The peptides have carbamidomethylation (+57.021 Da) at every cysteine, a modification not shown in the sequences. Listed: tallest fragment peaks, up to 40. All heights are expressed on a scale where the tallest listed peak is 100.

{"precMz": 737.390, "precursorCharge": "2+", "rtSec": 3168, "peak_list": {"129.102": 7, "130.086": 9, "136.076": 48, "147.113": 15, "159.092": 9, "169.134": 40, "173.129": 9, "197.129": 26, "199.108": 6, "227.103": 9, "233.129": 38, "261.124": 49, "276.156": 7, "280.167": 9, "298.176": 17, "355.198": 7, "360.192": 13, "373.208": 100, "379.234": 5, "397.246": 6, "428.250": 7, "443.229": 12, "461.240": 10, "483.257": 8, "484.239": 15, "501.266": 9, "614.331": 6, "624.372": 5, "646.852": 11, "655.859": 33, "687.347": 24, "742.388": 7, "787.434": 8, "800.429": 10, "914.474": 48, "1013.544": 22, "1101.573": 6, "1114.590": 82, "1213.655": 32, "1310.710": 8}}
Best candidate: YPVTVNLWQPEK
Estimated confidence: secure, 99%
Other contenders: n/a
Residues the ladder does not order: none
What each peak is: y3 373.21 | y9 1114.59 | b2 261.12 | immonium Y 136.08 | y7 914.47 | PV-CO internal 169.13 | a2 233.13 | y11++ 655.86 | y10 1213.66 | PV internal 197.13 | y5 687.35 | y8 1013.54 | PVT internal 298.18 | y4-NH3 484.24 | y1 147.11 | b3 360.19 | b4-H2O 443.23 | y11-H2O++ 646.85 | y6 800.43 | b4 461.24 | PVT-H2O internal 280.17 | PE internal 227.10 | y4 501.27 | immonium W 159.09 | y1-NH3 130.09 | y4-H2O 483.26 | y11 1310.71 | b7 787.43 | y3-H2O 355.20 | y1-H2O 129.10 | TVNL internal 428.25 | y2 276.16 | b9 1101.57 | PE-CO internal 199.11 | PVTV internal 397.25 | PVTVNL internal 624.37

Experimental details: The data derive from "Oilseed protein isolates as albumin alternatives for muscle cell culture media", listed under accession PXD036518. Sample conditions: organism: Glycine max; material: soybean protein isolate; extract: alkaline extraction, acid precipitation, soluble at pH 7.2, ultrafiltration 3 kDa. The protein sample was treated with trypsin for digestion. Mass spectrometer Orbitrap Exploris 480, fragmentation HCD.